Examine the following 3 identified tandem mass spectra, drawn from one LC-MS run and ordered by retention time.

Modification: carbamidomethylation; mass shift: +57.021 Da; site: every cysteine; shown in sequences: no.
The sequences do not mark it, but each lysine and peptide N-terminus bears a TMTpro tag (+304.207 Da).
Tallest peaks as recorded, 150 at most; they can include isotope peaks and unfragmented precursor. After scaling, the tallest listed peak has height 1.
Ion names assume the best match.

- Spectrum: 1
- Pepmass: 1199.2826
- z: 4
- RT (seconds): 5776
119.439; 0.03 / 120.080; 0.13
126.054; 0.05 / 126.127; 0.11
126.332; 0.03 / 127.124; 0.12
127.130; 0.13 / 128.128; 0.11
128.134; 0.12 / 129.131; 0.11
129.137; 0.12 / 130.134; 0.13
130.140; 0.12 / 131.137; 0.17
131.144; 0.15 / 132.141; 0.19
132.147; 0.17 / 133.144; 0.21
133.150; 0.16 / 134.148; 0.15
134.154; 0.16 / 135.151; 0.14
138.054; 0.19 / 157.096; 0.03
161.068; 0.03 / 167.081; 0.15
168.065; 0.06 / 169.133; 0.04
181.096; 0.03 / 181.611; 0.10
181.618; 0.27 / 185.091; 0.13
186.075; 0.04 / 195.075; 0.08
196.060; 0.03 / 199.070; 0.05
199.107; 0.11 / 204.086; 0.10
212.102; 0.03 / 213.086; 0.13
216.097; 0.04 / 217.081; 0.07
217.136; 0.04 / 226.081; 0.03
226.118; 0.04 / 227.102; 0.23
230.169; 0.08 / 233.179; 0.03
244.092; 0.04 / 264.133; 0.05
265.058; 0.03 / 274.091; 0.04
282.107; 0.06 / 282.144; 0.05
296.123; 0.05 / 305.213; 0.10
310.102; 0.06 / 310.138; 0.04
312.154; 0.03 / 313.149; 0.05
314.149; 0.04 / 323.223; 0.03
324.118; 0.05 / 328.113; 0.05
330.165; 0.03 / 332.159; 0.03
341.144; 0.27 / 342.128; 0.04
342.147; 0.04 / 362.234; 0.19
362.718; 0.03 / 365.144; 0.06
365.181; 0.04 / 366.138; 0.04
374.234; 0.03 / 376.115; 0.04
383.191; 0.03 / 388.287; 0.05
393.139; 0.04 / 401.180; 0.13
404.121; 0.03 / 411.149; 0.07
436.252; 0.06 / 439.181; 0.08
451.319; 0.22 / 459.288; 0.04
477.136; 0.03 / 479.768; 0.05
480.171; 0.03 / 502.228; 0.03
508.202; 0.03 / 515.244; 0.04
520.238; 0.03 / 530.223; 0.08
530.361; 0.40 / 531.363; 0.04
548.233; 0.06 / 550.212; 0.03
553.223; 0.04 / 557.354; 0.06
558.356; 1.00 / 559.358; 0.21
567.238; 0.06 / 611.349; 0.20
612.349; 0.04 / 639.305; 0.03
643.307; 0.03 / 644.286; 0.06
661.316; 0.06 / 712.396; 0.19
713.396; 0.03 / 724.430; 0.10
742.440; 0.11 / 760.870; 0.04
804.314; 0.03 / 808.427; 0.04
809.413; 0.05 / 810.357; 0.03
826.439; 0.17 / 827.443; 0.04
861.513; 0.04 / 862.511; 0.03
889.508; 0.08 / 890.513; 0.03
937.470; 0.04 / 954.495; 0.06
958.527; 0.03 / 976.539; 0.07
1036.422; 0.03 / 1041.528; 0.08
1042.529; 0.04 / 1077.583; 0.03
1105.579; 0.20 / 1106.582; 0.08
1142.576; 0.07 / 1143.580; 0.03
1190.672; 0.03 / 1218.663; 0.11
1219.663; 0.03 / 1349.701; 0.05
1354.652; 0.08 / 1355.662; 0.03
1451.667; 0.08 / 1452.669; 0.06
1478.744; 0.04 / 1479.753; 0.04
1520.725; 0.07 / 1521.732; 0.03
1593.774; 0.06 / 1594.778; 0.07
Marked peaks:
- y1, 451.319
- y2, 611.349
- y3, 712.396
- y4, 826.439
- y5, 954.495
- y6, 1041.528
- y7, 1142.576
- y9, 1354.652
- b1, 362.234
- b2, 459.288
- b3, 558.356
- b5, 742.440
- b6, 889.508
- b7, 976.539
- b8, 1105.579
- b9, 1218.663
- b10, 1349.701
- b11, 1478.744
- b12, 1593.774
- y4-H2O, 808.427
- y4-NH3, 809.413
- y5-NH3, 937.470
- y11-H3PO4, 1520.725
- y11-H3PO4++, 760.870
- b5-H2O, 724.430
- b7-H2O, 958.527
- a3, 530.361
- a6, 861.513
- a8, 1077.583
- a9, 1190.672
- PS-CO internal, 157.096
- PS-H2O internal, 167.081
- PT-H2O internal, 181.096
- PS internal, 185.091
- SE-H2O internal, 199.070
- PT internal, 199.107
- NP internal, 212.102
- DP internal, 213.086
- TN internal, 216.097
- SE internal, 217.081
- EN-H2O internal, 226.081
- PE internal, 227.102
- EN internal, 244.092
- PS[Phospho] internal, 265.058
- PDP internal, 310.138
- SEL-H2O internal, 312.154
- PSF-H2O internal, 314.149
- EDP-H2O internal, 324.118
- DPD internal, 328.113
- SEL internal, 330.165
- PSF internal, 332.159
- PEN internal, 341.144
- EDP internal, 342.128
- MED internal, 376.115
- NEC internal, 404.121
- PDPE internal, 439.181
- PS[Phospho]PD internal, 477.136
- PTTTN internal, 515.244
- PSFSE internal, 548.233
- PDPEN internal, 553.223
- PENPE internal, 567.238
- PTTTNE internal, 644.286
- PSFSEL internal, 661.316
- imm F, 120.080
- whole tag, 305.213
- reporter ion, 126.127
- reporter ion, 127.124
- reporter ion, 127.130
- reporter ion, 128.128
- reporter ion, 128.134
- reporter ion, 129.131
- reporter ion, 129.137
- reporter ion, 130.134
- reporter ion, 130.140
- reporter ion, 131.137
- reporter ion, 131.144
- reporter ion, 132.141
- reporter ion, 132.147
- reporter ion, 133.144
- reporter ion, 133.150
- reporter ion, 134.148
- reporter ion, 134.154
- reporter ion, 135.151
- PEN internal isotope, 342.147
- a3 isotope, 531.363
- b3 isotope, 559.358
- y2 isotope, 612.349
- y3 isotope, 713.396
- y4 isotope, 827.443
- a6 isotope, 862.511
- b6 isotope, 890.513
- y6 isotope, 1042.529
- b8 isotope, 1106.582
- y7 isotope, 1143.580
- b9 isotope, 1219.663
- y9 isotope, 1355.662
- b11 isotope, 1479.753
- y11-H3PO4 isotope, 1521.732
- b12 isotope, 1594.778
Candidate peptides:
* GPVPSFSELMEDPDPENPEPTTTNECPS[Phospho]PDTSQNTCK as its M+1 isotope (98%)
Intensity explained: 78%; Source protein: Inactive histone-lysine N-methyltransferase 2E (KMT2E, Q8IZD2)

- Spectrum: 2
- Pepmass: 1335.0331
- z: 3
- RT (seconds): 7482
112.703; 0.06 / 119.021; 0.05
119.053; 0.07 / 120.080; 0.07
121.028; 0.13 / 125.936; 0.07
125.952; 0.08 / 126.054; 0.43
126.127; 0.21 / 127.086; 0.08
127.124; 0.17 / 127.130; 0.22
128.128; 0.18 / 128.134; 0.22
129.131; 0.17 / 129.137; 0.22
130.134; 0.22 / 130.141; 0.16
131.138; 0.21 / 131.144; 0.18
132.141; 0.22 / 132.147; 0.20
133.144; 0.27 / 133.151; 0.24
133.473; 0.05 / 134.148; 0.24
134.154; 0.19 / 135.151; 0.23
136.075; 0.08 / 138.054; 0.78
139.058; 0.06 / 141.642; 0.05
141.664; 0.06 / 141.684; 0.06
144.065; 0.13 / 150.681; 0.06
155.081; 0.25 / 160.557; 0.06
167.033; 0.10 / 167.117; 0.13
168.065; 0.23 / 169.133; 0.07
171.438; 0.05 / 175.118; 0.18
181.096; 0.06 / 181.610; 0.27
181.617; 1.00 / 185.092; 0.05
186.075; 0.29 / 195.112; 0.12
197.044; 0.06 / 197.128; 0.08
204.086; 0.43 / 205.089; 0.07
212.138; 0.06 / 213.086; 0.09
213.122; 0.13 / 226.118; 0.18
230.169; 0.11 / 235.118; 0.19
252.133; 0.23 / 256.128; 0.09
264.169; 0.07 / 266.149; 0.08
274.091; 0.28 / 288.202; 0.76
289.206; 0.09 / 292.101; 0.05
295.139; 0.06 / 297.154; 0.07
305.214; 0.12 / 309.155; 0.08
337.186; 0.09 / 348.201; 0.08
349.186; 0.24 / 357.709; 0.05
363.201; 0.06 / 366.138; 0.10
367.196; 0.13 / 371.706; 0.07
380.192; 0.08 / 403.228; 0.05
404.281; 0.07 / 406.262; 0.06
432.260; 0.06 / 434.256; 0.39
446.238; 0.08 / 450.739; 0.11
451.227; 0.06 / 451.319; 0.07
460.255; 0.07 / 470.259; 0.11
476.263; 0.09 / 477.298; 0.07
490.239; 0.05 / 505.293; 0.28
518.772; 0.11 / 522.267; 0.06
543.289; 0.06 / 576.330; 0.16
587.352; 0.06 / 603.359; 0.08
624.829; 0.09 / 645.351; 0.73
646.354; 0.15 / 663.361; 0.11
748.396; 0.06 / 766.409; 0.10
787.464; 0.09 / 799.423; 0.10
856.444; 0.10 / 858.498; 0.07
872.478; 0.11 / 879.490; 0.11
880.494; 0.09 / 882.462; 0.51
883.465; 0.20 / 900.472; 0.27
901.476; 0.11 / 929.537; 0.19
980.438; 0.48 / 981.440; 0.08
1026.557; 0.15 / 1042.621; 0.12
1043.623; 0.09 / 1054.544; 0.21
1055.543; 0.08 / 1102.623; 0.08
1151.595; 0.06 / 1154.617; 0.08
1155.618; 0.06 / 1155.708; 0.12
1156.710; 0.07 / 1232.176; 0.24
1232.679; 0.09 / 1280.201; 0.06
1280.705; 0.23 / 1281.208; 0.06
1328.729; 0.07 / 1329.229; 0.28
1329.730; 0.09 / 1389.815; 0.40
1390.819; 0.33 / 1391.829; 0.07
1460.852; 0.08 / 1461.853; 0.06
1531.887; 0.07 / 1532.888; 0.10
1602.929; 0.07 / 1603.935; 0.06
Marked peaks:
- y1, 175.118
- y2, 288.202
- y3, 403.228
- y5, 587.352
- y7, 787.464
- y8, 858.498
- y9, 929.537
- y10, 1042.621
- y11, 1155.708
- y13, 1389.815
- y14, 1460.852
- y15, 1531.887
- y16, 1602.929
- y28++, 1280.201
- y29++, 1328.729
- b1, 434.256
- b2, 505.293
- b3, 576.330
- b4-H3PO4, 645.351
- b6-H3PO4, 799.423
- b7-H3PO4, 900.472
- b7-H2O, 980.438
- b9-H3PO4, 1054.544
- b10-H3PO4, 1151.595
- a1, 406.262
- a2, 477.298
- PGA internal, 226.118
- PGP internal, 252.133
- PGT internal, 256.128
- PPA internal, 266.149
- PGAA internal, 297.154
- GPGP internal, 309.155
- PPAA internal, 337.186
- PHL internal, 348.201
- PGPP internal, 349.186
- PPPA internal, 363.201
- PGPGA internal, 380.192
- PGPPP internal, 446.238
- PGPGAA internal, 451.227
- PPPPA internal, 460.255
- PGPPPP internal, 543.289
- PHLLAA internal, 603.359
- whole tag, 305.214
- reporter ion, 126.127
- reporter ion, 127.124
- reporter ion, 127.130
- reporter ion, 128.128
- reporter ion, 128.134
- reporter ion, 129.131
- reporter ion, 129.137
- reporter ion, 130.134
- reporter ion, 130.141
- reporter ion, 131.138
- reporter ion, 131.144
- reporter ion, 132.141
- reporter ion, 132.147
- reporter ion, 133.144
- reporter ion, 133.151
- reporter ion, 134.148
- reporter ion, 134.154
- reporter ion, 135.151
- y2 isotope, 289.206
- b4-H3PO4 isotope, 646.354
- b7-H3PO4 isotope, 901.476
- b7-H2O isotope, 981.440
- y10 isotope, 1043.623
- b9-H3PO4 isotope, 1055.543
- y11 isotope, 1156.710
- y28++ isotope, 1280.705
- y28++ 2nd isotope, 1281.208
- y29++ isotope, 1329.229
- y29++ 2nd isotope, 1329.730
- y13 isotope, 1390.819
- y13 2nd isotope, 1391.829
- y14 isotope, 1461.853
- y15 isotope, 1532.888
- y16 isotope, 1603.935
Candidate peptides:
* EAAS[Phospho]PGTPGPPPPPPAASGPGPGAAAAPHLLAASILADLR as its M+1 isotope (98%)
Intensity explained: 56%; Source protein: Krueppel-like factor 16 (KLF16, Q9BXK1)

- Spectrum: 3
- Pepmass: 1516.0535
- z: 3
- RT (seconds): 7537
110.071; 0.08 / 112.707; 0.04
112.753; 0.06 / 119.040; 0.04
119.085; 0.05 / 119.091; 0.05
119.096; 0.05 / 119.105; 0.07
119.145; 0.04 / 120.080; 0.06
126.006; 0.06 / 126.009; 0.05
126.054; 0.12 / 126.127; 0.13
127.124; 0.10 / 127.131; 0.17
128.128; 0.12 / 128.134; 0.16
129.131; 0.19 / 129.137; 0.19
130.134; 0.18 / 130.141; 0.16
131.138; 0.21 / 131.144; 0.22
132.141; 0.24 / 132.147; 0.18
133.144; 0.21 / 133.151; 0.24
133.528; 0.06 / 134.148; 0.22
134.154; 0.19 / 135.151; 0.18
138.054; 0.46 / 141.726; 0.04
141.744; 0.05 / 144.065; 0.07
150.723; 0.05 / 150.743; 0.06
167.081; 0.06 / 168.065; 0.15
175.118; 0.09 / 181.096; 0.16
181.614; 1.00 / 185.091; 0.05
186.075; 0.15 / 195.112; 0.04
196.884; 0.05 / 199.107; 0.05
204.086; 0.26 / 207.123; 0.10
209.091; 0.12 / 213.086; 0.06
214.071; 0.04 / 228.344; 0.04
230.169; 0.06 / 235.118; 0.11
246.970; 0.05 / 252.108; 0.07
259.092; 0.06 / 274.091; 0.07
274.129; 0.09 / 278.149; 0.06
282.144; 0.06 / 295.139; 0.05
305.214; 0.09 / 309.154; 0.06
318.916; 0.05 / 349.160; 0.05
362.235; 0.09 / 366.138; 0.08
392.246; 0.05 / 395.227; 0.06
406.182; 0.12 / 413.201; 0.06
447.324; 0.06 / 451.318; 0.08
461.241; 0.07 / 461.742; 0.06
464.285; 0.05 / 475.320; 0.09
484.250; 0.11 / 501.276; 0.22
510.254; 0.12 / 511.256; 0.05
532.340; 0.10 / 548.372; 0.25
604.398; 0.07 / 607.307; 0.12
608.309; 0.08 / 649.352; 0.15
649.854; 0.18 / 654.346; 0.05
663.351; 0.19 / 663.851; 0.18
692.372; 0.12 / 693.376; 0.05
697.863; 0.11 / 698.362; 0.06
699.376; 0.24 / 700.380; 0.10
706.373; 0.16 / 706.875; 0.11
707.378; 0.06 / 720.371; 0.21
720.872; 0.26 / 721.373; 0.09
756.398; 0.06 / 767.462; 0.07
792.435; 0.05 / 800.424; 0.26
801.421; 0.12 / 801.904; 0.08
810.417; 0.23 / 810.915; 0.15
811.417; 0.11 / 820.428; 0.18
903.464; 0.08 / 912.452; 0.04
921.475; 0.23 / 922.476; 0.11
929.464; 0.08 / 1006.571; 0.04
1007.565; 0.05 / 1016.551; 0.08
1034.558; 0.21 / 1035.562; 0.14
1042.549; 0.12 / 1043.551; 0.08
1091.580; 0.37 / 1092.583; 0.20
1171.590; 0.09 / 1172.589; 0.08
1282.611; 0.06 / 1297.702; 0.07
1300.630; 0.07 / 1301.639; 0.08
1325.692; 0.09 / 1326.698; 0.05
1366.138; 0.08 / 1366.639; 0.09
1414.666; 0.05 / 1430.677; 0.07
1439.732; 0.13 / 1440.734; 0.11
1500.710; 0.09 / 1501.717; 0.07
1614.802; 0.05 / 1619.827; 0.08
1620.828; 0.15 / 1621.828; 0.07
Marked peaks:
- y1, 175.118
- y4, 501.276
- y6, 699.376
- y7, 800.424
- y8, 929.464
- y9, 1042.549
- y10, 1171.590
- y11, 1300.630
- y13, 1500.710
- b1, 362.235
- b2, 475.320
- b3, 532.340
- b4, 692.372
- b5, 820.428
- b6, 921.475
- b7, 1034.558
- b8, 1091.580
- b10, 1325.692
- b10++, 663.351
- b11, 1439.732
- b11++, 720.371
- y4-NH3, 484.250
- b6-H2O, 903.464
- b7-H2O, 1016.551
- b10-H2O++, 654.346
- b13-H3PO4, 1619.827
- b13-H3PO4++, 810.417
- a2, 447.324
- a5, 792.435
- a7, 1006.571
- a10, 1297.702
- PPS internal, 282.144
- PHN internal, 349.160
- PPSL internal, 395.227
- GPHN internal, 406.182
- PSLD internal, 413.201
- PPSLD internal, 510.254
- PPPSLD internal, 607.307
- imm H, 110.071
- imm F, 120.080
- whole tag, 305.214
- reporter ion, 126.127
- reporter ion, 127.124
- reporter ion, 127.131
- reporter ion, 128.128
- reporter ion, 128.134
- reporter ion, 129.131
- reporter ion, 129.137
- reporter ion, 130.134
- reporter ion, 130.141
- reporter ion, 131.138
- reporter ion, 131.144
- reporter ion, 132.141
- reporter ion, 132.147
- reporter ion, 133.144
- reporter ion, 133.151
- reporter ion, 134.148
- reporter ion, 134.154
- reporter ion, 135.151
- PPSLD internal isotope, 511.256
- PPPSLD internal isotope, 608.309
- b10++ isotope, 663.851
- b4 isotope, 693.376
- y6 isotope, 700.380
- b11++ isotope, 720.872
- b11++ 2nd isotope, 721.373
- y7 isotope, 801.421
- b13-H3PO4++ isotope, 810.915
- b13-H3PO4++ 2nd isotope, 811.417
- b6 isotope, 922.476
- b7 isotope, 1035.562
- y9 isotope, 1043.551
- b8 isotope, 1092.583
- y10 isotope, 1172.589
- y11 isotope, 1301.639
- b10 isotope, 1326.698
- b11 isotope, 1440.734
- y13 isotope, 1501.717
- b13-H3PO4 isotope, 1620.828
- b13-H3PO4 2nd isotope, 1621.828
Candidate peptides:
* GLGCQTLGPHNPT[Phospho]PPPSLDMFAEELAEEELETPTPTQR as its M+2 isotope (95%)
Intensity explained: 61%; Source protein: CD2 antigen cytoplasmic tail-binding protein 2 (CD2BP2, O95400)

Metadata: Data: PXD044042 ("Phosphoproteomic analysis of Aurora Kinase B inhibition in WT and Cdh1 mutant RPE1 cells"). Organism: Homo sapiens. Sample conditions: strain: RPE1; material: cells; tmt mix: wild type and Cdh1 mutant, barasertib and untreated. Enzymatic digestion was performed using trypsin. Acquired on Orbitrap Eclipse with HCD.